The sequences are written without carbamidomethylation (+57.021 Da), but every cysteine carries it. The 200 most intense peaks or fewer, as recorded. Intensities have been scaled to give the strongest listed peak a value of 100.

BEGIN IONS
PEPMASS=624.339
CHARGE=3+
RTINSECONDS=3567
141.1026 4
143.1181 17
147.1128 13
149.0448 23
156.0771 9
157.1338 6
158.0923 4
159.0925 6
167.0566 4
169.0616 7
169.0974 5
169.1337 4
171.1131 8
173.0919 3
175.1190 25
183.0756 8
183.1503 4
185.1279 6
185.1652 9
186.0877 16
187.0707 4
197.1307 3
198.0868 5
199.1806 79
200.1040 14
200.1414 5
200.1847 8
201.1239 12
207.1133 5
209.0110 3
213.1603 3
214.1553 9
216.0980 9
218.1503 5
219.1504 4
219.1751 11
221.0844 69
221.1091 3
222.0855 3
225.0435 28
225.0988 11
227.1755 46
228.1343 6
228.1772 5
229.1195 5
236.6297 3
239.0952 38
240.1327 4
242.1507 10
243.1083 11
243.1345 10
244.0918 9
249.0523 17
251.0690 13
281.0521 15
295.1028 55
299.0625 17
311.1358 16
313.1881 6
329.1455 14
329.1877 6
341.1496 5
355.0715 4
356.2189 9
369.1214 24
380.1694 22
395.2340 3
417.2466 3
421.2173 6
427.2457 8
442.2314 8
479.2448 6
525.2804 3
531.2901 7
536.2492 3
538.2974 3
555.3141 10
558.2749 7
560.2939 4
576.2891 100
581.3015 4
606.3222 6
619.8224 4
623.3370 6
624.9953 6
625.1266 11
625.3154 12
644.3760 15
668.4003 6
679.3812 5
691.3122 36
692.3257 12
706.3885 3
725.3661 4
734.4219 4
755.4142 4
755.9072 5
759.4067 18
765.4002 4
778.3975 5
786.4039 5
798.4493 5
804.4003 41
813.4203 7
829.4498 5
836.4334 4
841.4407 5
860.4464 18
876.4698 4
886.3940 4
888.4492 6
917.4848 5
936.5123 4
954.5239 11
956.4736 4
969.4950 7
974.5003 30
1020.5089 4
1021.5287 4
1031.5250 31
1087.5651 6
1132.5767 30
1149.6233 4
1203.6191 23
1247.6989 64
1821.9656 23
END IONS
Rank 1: LLEAQIATGGIIDPVHSH
Confidence: 99%
Formula: C83H135N23O26
Backbone bonds with an ion: 15 of 17
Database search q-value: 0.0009
Neutral mass: 1869.995 Da
Specificity: one end was not made by the enzyme
Ions assigned: 156.0771 y1, 198.0868 internal-TGG-H2O, 199.1806 a2, 200.1847 a2 isotope, 216.0980 internal-TGG, 225.0988 y2-H2O, 227.1755 b2, 228.1343 internal-GGI, 228.1772 b2 isotope, 243.1083 y2, 311.1358 internal-EAQ-H2O, 313.1881 internal-AQI, 329.1455 internal-EAQ, 356.2189 b3, 380.1694 y3, 421.2173 internal-PVHS, 442.2314 internal-LEAQ, 479.2448 y4, 555.3141 b5, 558.2749 y5-H2O, 576.2891 y5, 668.4003 b6, 691.3122 y6, 804.4003 y7, 917.4848 y8, 936.5123 b10-H2O, 954.5239 b10, 974.5003 y9, 1031.5250 y10, 1132.5767 y11, 1203.6191 y12

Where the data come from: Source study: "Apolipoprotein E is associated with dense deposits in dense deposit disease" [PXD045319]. Sample species: Homo sapiens. Sample details: material: laser-microdissected glomeruli (FFPE kidney biopsy); clinical group: C3 glomerulonephritis. Digestion was done with trypsin.